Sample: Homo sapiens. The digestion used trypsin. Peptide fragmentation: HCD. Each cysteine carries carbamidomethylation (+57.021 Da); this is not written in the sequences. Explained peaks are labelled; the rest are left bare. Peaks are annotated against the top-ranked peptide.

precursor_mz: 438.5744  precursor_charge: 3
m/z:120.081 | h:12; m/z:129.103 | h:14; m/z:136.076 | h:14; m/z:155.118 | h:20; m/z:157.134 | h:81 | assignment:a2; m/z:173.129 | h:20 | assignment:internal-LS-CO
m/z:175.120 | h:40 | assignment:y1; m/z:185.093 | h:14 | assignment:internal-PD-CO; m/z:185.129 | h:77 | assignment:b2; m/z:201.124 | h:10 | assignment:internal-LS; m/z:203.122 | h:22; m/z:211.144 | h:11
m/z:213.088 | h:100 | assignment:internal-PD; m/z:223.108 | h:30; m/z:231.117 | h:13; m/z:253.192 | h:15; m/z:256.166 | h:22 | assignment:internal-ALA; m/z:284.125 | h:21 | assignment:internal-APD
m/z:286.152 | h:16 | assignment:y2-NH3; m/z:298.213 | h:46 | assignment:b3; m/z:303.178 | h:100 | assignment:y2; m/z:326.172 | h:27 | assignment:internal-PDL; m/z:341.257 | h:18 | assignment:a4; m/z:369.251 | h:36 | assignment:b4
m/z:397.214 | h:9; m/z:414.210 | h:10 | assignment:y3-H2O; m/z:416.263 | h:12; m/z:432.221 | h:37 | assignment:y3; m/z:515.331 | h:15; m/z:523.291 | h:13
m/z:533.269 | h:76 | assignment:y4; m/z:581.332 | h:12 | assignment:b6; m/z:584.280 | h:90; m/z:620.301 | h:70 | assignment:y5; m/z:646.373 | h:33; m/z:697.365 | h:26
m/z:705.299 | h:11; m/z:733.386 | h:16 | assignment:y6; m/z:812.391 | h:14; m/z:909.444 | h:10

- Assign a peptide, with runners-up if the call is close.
  LALAPDLSTEQR (confidence 99%)

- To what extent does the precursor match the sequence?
  The calculated value is m/z 438.5735, and the resulting error is +2.0 ppm.

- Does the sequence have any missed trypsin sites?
  None were missed.

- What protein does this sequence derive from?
  Coiled-coil domain-containing protein 120 (CCDC120, Q96HB5), residues 132 to 143.

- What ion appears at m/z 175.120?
  It is y1 at m/z 175.120: the last residue (R), charge 1+.